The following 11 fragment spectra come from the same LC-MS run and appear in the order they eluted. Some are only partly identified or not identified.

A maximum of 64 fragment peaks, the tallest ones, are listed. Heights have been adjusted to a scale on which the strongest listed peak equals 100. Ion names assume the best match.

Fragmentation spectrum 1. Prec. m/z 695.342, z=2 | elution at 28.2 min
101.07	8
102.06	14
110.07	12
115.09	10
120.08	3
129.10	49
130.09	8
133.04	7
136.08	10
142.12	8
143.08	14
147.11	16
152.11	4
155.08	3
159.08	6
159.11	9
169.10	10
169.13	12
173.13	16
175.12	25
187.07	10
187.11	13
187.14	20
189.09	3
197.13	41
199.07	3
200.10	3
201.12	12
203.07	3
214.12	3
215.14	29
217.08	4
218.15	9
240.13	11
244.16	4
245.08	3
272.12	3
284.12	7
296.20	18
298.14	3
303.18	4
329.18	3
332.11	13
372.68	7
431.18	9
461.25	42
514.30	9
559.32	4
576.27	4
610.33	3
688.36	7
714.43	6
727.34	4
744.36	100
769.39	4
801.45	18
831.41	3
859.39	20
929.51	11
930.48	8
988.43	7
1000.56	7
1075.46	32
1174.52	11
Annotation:
147.11,y1 +K
218.15,y2 +A
559.32,y6
688.36,y7 +E
801.45,y8 +L
930.48,y9 +E
203.07,b2 +SD
332.11,b3 +E
129.10,y1-H2O
130.09,y1-NH3
201.12,y2-NH3
329.18,y3-NH3
101.07,imm(Q)
102.06,imm(E)
Rank 1: SDEKELEAAAQAK
Confidence in the match: 0.90
Modified residues: none
Matched intensity: 22%
Backbone bonds with an ion: 8 of 12
Probable second peptide in the scan: LTVSEDPADGTQR, charge 2, m/z 694.84; its peaks: y1 175.12, b2 215.14, y2 303.18, y4 461.25, y5 576.27, y7 744.36, y8 859.39, y9 988.43, y10 1075.46

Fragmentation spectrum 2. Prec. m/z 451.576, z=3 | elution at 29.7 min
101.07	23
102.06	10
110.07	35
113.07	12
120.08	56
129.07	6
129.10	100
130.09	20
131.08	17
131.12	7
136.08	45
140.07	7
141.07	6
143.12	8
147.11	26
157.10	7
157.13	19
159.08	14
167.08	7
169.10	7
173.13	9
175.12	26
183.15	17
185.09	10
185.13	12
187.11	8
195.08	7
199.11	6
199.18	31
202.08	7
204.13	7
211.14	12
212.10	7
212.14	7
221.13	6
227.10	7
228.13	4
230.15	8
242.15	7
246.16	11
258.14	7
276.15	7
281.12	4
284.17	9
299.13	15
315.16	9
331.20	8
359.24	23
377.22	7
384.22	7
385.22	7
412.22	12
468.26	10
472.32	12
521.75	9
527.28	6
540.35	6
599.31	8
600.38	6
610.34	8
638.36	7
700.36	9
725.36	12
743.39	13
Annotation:
147.11,y1 +K
284.17,y2 +H
385.22,y3 +T
599.31,y5 +DV
700.36,y6 +T
211.14,b2 +LP
412.22,b4 +SN
129.10,y1-H2O
130.09,y1-NH3
183.15,a2
384.22,a4
101.07,imm(Q)
110.07,imm(H)
Rank 1: LPSNLQTDVTHK
Confidence in the match: 0.90
Modified residues: none
Matched intensity: 33%
Backbone bonds with an ion: 7 of 11

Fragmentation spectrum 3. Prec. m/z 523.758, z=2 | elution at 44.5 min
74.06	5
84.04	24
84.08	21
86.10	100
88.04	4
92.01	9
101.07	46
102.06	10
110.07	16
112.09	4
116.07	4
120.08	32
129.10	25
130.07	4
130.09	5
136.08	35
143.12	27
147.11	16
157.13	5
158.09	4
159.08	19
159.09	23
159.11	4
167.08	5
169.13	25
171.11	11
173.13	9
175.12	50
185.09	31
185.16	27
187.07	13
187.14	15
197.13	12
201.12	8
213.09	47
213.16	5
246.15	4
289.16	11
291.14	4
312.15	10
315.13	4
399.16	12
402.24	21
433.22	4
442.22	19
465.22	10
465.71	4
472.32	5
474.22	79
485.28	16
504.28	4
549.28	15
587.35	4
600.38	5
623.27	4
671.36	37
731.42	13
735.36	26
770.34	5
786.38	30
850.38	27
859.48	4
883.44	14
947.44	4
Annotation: none made
Rank 1: unassigned

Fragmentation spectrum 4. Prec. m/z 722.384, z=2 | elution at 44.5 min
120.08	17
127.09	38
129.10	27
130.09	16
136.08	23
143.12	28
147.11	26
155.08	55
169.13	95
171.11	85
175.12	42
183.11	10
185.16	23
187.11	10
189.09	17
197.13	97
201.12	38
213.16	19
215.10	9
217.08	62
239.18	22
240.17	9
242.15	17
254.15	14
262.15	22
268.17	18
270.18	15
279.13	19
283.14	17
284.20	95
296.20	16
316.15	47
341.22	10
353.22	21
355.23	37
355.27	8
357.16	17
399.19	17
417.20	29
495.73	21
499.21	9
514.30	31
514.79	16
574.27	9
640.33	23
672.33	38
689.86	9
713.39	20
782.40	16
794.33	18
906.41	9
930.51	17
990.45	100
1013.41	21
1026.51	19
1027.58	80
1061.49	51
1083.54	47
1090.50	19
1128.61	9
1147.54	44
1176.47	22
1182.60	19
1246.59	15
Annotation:
147.11,y1 +K
794.33,y7
990.45,y9 +PV
495.73,y9 2+
1061.49,y10 +A
171.11,b2 +VA
284.20,b3 +L
129.10,y1-H2O
130.09,y1-NH3
316.15,y3-NH3
143.12,a2
268.17,int VAP
355.23,int ALVA
357.16,int PVC(cam)
Rank 1: VALVAPVC(cam)TAEGEK
Confidence in the match: 0.90
Modified residues: carbamidomethylation on C8
Matched intensity: 31%
Backbone bonds with an ion: 6 of 13

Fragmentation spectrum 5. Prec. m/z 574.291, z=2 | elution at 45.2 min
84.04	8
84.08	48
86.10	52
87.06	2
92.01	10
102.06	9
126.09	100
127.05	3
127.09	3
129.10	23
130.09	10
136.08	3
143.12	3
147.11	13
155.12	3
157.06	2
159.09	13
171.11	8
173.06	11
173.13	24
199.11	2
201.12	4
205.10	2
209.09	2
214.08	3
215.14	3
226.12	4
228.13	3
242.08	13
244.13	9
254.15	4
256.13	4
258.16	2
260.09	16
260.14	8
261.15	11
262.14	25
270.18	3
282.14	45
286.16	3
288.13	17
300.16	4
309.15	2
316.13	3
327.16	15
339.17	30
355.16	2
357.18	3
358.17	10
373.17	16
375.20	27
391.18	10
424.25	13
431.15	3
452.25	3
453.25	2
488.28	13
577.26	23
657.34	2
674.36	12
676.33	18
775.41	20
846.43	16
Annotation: none made
Rank 1: not identified

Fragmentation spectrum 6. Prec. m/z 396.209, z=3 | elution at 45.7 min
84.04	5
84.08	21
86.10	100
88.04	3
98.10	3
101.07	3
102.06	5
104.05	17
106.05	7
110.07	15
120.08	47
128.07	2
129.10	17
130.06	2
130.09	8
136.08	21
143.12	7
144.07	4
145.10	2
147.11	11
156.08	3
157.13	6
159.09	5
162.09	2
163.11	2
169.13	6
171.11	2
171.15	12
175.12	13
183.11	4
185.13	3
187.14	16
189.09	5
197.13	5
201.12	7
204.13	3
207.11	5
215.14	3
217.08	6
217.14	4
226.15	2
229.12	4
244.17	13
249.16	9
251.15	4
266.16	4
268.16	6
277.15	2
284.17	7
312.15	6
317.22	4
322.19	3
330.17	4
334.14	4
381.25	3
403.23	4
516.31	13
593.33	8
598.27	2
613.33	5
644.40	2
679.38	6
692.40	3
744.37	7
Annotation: none made
Rank 1: none found

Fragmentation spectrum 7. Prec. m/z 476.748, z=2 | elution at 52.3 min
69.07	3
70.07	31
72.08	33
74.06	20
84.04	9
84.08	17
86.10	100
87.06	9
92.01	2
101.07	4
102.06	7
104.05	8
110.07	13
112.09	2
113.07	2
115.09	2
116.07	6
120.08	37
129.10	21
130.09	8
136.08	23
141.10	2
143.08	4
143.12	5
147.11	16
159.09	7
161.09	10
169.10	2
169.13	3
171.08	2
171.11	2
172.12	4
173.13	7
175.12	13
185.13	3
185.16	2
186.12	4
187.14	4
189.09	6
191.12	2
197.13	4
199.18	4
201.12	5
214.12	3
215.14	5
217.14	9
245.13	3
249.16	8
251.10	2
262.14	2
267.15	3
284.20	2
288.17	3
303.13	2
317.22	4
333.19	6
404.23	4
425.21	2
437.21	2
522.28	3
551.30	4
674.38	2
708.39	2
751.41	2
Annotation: none made
Rank 1: no confident match

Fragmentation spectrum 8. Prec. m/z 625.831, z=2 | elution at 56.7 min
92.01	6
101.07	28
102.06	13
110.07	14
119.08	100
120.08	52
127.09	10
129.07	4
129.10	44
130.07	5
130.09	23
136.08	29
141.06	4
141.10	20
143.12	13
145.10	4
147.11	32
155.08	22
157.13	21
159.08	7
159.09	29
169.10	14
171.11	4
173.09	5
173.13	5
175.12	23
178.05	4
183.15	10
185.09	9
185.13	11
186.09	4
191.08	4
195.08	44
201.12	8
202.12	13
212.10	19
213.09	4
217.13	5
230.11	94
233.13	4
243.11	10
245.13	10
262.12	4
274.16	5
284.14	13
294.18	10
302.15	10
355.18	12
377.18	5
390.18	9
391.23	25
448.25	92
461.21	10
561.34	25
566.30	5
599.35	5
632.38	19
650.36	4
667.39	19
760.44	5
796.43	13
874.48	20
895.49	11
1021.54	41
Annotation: none made
Rank 1: unknown

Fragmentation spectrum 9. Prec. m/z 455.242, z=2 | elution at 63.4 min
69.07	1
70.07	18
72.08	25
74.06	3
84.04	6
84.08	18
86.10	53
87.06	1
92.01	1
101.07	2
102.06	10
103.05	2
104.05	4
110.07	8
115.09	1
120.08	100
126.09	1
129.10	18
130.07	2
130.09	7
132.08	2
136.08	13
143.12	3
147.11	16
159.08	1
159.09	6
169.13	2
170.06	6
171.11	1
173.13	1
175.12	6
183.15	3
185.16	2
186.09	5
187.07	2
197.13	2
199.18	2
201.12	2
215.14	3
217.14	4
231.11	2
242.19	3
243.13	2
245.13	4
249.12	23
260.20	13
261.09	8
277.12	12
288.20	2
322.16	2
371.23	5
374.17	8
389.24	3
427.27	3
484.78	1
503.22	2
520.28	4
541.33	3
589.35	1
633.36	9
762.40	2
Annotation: none made
Rank 1: no confident match

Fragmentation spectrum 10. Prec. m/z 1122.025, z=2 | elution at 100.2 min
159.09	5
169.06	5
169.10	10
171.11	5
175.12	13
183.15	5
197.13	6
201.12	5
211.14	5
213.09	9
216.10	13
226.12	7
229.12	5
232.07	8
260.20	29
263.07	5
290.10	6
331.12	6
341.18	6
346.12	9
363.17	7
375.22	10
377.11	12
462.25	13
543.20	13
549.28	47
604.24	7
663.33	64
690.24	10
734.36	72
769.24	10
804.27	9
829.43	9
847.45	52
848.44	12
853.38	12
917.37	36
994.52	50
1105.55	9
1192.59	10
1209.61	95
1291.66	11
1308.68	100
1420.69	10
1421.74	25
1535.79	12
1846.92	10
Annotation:
260.20,y2 +LK
375.22,y3 +D
462.25,y4 +S
549.28,y5 +S
663.33,y6 +N
734.36,y7 +A
847.45,y8 +L
994.52,y9 +F
1209.61,y11 +SQ
1308.68,y12 +V
1421.74,y13 +I
1535.79,y14 +N
829.43,y8-H2O
1105.55,y10-NH3
1192.59,y11-NH3
1291.66,y12-NH3
213.09,b2-H2O
543.20,b5-H2O
690.24,b6-H2O
804.27,b7-H2O
917.37,b8-H2O
201.12,int DL-CO
216.10,int TN
229.12,int DL
263.07,int DM(ox)
290.10,int SSD
331.12,int TND
363.17,int SQF
377.11,int NDM(ox)
Rank 1: ETTNDM(ox)NIVSQFLANSSDLK
Confidence in the match: 0.99
Modified residues: oxidation on M6
Matched intensity: 84%
Backbone bonds with an ion: 12 of 19

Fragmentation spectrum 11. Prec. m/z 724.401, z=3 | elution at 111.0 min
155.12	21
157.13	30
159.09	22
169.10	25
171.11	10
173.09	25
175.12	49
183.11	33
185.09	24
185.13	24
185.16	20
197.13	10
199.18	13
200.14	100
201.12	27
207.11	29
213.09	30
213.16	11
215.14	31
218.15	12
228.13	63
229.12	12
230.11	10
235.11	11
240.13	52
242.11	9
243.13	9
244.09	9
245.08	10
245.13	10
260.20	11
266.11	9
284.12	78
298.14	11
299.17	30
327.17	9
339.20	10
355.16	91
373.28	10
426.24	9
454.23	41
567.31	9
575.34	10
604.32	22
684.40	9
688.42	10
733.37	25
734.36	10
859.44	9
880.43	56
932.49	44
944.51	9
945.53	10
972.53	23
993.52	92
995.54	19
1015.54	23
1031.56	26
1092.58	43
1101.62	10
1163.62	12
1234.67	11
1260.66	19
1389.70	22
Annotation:
260.20,y2 +IK
373.28,y3 +L
575.34,y5 +SD
688.42,y6 +L
932.49,y8 +DE
1031.56,y9 +V
1260.66,y11 +TQ
1389.70,y12 +E
972.53,y17 2+
228.13,b2 +NL
299.17,b3 +A
995.54,b9-NH3
200.14,a2
Rank 1: NLALEKLETQVDELSDLIK
Confidence in the match: 0.99
Modified residues: none
Matched intensity: 25%
Backbone bonds with an ion: 10 of 18

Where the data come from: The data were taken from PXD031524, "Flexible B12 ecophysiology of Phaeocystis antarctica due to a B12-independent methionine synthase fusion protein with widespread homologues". The sample derives from Phaeocystis antarctica. The sample was digested using trypsin. These spectra were measured on Q Exactive.